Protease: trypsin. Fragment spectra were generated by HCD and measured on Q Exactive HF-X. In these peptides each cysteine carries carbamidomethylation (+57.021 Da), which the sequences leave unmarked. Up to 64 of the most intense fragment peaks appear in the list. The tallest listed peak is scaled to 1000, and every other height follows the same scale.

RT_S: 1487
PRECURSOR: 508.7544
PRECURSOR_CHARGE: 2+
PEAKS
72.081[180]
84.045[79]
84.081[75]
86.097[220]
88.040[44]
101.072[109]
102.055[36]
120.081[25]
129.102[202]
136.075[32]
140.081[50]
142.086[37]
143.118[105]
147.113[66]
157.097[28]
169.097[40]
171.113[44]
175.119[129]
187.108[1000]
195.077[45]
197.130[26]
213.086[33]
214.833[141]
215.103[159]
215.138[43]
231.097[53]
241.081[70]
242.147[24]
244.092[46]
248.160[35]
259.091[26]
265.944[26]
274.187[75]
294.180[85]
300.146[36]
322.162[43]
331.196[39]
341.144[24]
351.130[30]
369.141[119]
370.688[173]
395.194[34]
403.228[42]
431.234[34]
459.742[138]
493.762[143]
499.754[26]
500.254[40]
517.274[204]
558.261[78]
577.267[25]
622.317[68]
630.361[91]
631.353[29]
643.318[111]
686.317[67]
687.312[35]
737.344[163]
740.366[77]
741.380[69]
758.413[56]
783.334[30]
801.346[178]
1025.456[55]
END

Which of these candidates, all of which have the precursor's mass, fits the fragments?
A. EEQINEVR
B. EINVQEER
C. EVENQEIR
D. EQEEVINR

The answer is A. How many b and y ions does each candidate match? 7 for A, 1 for B, 1 for C and 2 for D.

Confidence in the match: 0.99
What each peak is:
86.097 Imm-L/I
517.274 y4
72.081 Imm-V
175.119 y1
369.141 b3-H2O
101.072 Imm-Q
630.361 y5
84.045 Imm-E-H2O
274.187 y2
241.081 b2-H2O
741.380 y6-NH3
758.413 y6
231.097 a2
403.228 y3
500.254 y4-NH3
102.055 a1
499.754 prec-H2O++
259.091 b2